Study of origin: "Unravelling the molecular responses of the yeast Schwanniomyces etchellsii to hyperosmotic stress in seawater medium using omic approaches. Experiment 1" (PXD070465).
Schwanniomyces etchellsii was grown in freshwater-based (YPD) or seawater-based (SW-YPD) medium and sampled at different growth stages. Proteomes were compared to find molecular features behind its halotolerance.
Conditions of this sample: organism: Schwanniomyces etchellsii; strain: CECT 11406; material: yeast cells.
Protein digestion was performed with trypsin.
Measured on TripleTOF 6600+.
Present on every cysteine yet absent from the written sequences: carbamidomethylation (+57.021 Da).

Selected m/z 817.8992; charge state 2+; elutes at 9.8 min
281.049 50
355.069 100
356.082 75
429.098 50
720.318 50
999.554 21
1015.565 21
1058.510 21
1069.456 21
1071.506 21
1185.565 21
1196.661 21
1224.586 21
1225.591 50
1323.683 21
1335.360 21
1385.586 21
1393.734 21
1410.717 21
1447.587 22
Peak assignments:
1224.586,y10
1323.683,y11
1410.717,y12
Match: SHSVYWKEEAAATR (confidence 60%)
Measured neutral mass: 1633.784 Da